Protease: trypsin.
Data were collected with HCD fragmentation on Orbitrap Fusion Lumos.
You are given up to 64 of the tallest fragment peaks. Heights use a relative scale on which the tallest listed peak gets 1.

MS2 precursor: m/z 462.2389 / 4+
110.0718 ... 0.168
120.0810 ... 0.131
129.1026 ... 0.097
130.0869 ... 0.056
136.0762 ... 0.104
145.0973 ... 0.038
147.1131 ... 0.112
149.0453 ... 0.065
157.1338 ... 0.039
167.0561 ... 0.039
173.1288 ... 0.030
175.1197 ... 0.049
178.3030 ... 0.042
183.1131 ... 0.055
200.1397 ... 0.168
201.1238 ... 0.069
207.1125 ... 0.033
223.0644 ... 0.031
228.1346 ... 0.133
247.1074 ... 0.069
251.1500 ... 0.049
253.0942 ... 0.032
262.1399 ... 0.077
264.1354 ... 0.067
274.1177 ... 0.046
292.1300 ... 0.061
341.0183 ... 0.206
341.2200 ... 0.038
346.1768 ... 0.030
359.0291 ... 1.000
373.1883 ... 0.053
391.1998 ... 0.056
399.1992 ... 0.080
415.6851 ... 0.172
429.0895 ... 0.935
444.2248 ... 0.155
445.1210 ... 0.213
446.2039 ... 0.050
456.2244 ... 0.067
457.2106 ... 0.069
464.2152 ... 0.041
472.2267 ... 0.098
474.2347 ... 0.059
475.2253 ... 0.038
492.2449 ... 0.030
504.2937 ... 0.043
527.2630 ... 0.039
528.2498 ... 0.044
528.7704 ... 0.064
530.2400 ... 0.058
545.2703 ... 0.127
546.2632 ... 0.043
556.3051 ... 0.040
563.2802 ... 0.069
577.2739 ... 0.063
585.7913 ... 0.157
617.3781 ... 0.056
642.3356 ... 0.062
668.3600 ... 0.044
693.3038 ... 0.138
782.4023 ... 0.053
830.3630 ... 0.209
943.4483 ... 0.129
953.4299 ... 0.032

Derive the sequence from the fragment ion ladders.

The precursor appears at m/z 462.2389 with charge 4+; its neutral mass is 1844.926 Da.

y series from the C-terminal end, starting value H2O + H+ (19.018):
y1 147.1131: +128.0953 = K
y2 262.1399: +115.0268 = D
y3 399.1992: +137.0593 = H
y4 530.2400: +131.0408 = M
y5 693.3038: +163.0638 = Y
y6 830.3630: +137.0592 = H
y7 943.4483: +113.0853 = L/I
Spacing between the final y ion and MH+: 902.49 = an unread stretch

Reading from the N-terminal end, the b series starts at a proton (1.007):
b2 292.1300: +291.1227 = a mass that would fit Q + Y
b3 391.1998: +99.0698 = V
b4 492.2449: +101.0451 = T
b5 563.2802: +71.0353 = A

Across the two ladders, b 563.2802 to the complement of y 943.4483: 340.21 = an unread stretch

Result: (291.1227 Da)VTA(340.21 Da)LHYMHDK, incomplete where a mass is shown. L stands for leucine or isoleucine, which have the same mass.

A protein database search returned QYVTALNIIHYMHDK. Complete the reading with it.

291.1227 = QY (calculated 291.122)
340.21 = LNI (calculated 340.211)
Total: 1844.924 Da calculated, 1844.926 Da from the precursor.

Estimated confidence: 0.99
Peak identities:
  830.36 y6
  415.69 y6^2
  110.07 H immonium
  585.79 y9^2
  693.30 y5
  943.45 y7
  545.27 b5-H2O
  147.11 y1
  136.08 Y immonium
  472.23 y7^2
  129.10 y1-H2O
  399.20 y3
  262.14 y2
  563.28 b5
  264.14 a2
  528.77 y8^2
  577.27 y9-NH3^2
  642.34 y10^2
  292.13 b2
  474.23 b4-H2O
  530.24 y4
  391.20 b3
  130.09 y1-NH3
  373.19 b3-H2O
  274.12 b2-H2O
  341.22 internal LNI
  492.24 b4